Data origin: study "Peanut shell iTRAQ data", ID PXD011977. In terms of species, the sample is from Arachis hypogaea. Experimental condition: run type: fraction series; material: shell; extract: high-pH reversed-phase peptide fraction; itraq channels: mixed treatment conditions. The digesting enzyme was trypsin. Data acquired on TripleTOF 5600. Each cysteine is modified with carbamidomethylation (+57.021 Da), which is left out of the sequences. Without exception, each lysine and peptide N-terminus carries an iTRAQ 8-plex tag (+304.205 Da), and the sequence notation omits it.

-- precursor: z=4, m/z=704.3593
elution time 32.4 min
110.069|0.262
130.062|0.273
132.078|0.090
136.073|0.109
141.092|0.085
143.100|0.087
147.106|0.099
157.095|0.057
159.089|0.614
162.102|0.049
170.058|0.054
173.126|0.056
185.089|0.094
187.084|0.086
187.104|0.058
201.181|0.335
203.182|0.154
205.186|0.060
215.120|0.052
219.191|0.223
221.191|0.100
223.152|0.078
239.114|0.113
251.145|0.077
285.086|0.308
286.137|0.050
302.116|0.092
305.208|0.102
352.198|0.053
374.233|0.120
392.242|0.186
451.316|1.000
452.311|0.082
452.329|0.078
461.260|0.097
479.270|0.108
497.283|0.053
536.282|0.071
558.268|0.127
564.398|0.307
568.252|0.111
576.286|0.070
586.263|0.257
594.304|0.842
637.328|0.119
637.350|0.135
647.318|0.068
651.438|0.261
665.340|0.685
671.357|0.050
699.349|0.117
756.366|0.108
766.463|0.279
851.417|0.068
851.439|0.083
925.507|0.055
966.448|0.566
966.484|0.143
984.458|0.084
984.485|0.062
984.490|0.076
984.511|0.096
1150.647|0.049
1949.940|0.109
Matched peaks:
451.316 → y1 +K
564.398 → y2 +I
651.438 → y3 +S
766.463 → y4 +N[Deamidated]
1150.647 → y8
392.242 → b1 +S
479.270 → b2 +S
594.304 → b3 +N[Deamidated]
665.340 → b4 +A
851.417 → b5 +W
966.448 → b6 +D
1949.940 → b15
461.260 → b2-H2O
576.286 → b3-H2O
647.318 → b4-H2O
239.114 → int. TH
286.137 → int. GID
352.198 → int. THI
586.263 → int. PSYTH
699.349 → int. PSYTHI
110.069 → imm(H)
136.073 → imm(Y)
Candidates:
1. SSN[Deamidated]AWDPSYTHIGIDVN[Deamidated]SIK 98%
Mods: deamidation on N3 and deamidation on N17 | Intensity explained: 53% | Bonds covered: 12 of 19 | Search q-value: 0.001 | Source protein: Lectin (Ahy_B09g098987, A0A444XSL0) | Organism: Arachis hypogaea